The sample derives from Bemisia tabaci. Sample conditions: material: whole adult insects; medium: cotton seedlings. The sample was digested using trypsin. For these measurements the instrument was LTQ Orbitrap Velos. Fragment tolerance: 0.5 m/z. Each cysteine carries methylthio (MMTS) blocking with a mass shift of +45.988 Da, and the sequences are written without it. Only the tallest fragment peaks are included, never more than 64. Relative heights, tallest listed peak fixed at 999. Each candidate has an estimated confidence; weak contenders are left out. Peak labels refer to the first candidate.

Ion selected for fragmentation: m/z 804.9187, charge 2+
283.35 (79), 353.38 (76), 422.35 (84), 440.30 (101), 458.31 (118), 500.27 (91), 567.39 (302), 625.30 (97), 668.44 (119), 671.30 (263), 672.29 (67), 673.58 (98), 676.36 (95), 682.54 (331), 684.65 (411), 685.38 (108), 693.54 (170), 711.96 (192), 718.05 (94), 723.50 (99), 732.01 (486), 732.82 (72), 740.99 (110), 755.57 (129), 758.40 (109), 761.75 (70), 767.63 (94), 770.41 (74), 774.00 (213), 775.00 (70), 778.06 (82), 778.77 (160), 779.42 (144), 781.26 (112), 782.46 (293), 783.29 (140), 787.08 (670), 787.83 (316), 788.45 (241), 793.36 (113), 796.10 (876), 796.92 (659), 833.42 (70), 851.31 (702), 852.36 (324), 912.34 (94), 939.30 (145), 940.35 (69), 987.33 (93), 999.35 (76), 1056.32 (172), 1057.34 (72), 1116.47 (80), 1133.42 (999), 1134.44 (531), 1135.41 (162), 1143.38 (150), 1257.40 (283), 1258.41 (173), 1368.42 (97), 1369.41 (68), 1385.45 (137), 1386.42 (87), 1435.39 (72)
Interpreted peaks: 458.31 -> b5-H2O, 567.39 -> y11++, 625.30 -> y6, 668.44 -> y13++, 682.54 -> b14++, 711.96 -> y14++, 732.01 -> b15++, 755.57 -> y15++, 758.40 -> b8, 796.10 -> parent-H2O++, 833.42 -> y8-H2O, 851.31 -> y8, 852.36 -> y8 isotope, 1133.42 -> y11, 1134.44 -> y11 isotope
Peptide call: VSSTTPGKPENGHAVK (confident)
Molecular formula: C68H113N21O24
Bonds covered: 8 of 15
Taxon: Bemisia tabaci
Neutral mass: 1607.823 Da